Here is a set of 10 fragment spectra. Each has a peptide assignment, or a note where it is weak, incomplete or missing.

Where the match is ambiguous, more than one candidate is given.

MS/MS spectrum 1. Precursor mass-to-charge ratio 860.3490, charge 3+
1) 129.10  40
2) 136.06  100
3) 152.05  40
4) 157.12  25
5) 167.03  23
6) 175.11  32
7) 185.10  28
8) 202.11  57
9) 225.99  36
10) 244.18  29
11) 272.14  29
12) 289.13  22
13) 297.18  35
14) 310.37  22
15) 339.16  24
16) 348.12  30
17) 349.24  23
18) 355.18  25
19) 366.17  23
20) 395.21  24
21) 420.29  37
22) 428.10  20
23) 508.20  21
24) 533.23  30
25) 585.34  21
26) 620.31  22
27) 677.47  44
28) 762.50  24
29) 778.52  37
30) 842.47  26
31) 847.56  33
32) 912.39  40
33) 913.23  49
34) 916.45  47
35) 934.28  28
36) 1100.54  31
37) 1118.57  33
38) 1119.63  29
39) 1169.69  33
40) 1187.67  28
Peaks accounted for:
175.11  y1 +R
420.29  y4 +ASS
533.23  y5 +I
677.47  y7 +GS
339.16  y7++
778.52  y8 +T
202.11  b2 +SN
289.13  b3 +S
157.12  y1-H2O
244.18  y2-H2O
847.56  y9-H3PO4
185.10  b2-NH3
272.14  b3-NH3
620.31  y6 or b6
Peptide call: SNSTETLS[Phospho]PAKS[Phospho]PSSS[Phospho]TGSIASSR
Match confidence: 70%
Other candidates: SNSTET[Phospho]LSPAKS[Phospho]PSSS[Phospho]TGSIASSR 15%; SNST[Phospho]ETLSPAKS[Phospho]PSSS[Phospho]TGSIASSR 10%
The peaks do not settle the modification site.
Species: Mus musculus

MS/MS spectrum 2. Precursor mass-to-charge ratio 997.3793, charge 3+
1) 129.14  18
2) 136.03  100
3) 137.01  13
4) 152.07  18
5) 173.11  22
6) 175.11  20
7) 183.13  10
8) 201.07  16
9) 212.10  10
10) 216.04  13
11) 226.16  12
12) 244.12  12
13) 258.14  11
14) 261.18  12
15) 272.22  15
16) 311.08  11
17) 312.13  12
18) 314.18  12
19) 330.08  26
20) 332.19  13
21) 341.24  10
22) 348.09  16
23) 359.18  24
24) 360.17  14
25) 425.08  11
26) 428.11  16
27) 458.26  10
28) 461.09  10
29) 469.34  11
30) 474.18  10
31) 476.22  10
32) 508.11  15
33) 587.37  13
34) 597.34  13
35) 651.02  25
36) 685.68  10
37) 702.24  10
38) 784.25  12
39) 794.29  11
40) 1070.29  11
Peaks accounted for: none
Peptide call: not identified

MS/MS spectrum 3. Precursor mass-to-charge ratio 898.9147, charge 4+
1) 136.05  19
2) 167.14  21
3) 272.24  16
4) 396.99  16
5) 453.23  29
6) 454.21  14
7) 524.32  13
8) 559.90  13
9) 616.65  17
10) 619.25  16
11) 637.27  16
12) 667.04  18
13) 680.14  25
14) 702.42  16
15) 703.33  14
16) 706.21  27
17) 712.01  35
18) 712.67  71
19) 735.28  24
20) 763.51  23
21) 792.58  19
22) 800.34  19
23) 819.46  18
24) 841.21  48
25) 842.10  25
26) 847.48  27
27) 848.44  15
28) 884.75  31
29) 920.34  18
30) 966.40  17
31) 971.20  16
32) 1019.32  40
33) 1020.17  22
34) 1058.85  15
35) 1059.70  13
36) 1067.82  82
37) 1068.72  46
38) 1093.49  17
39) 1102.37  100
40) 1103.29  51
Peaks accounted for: none
Peptide call: no confident match

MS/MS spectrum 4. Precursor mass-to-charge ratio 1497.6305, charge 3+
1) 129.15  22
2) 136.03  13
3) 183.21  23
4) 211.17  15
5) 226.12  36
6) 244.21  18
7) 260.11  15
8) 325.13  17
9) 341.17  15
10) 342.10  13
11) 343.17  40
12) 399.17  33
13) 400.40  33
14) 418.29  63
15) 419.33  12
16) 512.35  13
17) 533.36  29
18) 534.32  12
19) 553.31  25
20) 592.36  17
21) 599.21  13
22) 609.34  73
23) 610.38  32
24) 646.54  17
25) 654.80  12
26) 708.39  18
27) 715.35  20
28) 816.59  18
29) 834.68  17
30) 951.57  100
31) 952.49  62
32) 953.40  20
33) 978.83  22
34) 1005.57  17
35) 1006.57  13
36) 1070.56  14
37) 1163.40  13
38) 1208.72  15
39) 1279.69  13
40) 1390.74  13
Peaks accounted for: none
Peptide call: unknown

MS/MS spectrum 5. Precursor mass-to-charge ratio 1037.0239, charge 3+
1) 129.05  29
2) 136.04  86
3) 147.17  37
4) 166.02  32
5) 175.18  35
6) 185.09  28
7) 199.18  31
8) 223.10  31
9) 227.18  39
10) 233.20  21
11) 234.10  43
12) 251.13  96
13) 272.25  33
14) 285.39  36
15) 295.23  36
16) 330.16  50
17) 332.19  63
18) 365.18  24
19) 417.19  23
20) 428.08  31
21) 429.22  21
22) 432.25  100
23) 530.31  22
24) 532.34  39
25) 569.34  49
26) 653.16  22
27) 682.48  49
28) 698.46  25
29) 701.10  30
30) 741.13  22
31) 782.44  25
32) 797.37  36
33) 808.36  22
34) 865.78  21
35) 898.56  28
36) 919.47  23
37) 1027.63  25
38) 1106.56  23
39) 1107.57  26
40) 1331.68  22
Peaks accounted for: none
Peptide call: unassigned

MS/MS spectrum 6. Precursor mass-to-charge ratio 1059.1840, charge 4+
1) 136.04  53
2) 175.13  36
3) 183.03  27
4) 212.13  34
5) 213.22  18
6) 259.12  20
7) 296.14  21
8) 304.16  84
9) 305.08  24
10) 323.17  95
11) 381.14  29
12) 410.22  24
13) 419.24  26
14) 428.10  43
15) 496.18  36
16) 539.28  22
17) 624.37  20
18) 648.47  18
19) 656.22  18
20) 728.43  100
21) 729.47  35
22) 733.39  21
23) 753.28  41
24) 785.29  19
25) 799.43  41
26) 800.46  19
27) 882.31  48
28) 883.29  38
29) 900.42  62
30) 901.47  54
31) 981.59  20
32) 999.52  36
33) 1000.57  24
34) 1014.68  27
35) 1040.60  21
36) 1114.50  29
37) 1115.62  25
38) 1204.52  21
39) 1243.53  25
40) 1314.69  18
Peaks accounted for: none
Peptide call: not identified

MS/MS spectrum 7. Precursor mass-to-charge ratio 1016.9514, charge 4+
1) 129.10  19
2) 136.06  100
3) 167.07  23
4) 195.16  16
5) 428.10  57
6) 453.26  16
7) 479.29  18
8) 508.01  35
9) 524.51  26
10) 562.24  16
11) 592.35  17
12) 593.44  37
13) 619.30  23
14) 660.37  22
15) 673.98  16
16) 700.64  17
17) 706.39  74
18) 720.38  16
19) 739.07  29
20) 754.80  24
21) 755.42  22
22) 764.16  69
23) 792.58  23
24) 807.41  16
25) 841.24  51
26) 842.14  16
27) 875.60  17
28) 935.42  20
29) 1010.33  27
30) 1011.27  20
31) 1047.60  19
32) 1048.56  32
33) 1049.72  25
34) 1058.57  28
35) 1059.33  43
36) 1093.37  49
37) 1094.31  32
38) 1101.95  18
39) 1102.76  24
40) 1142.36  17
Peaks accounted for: none
Peptide call: not identified

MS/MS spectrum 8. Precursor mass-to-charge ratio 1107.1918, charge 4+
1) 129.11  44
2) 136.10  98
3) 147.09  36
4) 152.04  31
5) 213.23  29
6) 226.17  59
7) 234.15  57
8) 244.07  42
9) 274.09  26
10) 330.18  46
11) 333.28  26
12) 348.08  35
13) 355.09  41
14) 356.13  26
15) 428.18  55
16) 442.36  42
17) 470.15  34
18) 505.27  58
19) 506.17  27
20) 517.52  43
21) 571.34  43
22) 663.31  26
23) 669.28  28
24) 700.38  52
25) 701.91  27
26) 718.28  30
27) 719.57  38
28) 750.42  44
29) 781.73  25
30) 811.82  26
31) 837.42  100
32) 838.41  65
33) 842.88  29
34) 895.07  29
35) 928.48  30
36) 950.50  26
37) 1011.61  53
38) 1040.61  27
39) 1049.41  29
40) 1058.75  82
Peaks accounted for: none
Peptide call: none found

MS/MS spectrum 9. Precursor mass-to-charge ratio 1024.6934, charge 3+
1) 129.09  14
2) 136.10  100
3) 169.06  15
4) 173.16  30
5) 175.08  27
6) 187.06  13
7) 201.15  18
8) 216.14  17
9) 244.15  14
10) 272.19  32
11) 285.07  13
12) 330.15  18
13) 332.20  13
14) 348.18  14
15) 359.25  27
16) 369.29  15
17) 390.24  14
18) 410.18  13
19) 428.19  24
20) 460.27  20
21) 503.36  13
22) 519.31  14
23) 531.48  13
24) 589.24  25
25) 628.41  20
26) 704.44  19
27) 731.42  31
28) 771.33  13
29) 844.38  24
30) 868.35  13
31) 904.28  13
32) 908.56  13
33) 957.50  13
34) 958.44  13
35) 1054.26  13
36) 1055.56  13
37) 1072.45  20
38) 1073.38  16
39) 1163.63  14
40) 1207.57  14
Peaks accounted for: none
Peptide call: unidentified

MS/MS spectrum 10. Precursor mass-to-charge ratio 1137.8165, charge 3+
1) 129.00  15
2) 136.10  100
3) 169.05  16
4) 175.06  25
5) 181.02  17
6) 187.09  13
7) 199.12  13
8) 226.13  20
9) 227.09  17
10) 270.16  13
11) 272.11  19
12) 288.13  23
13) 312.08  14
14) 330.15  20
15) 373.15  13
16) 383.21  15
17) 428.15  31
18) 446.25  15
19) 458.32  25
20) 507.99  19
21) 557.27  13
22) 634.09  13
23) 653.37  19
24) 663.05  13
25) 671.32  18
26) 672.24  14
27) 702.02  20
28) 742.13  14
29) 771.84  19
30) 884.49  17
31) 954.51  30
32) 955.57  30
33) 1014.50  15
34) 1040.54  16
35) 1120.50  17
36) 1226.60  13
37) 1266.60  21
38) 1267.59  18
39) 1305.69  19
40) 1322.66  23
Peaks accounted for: none
Peptide call: unassigned

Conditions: Sample from Mus musculus. Data acquired on Orbitrap Fusion Lumos. Low-resolution MS/MS; allow 0.5 m/z on fragment masses.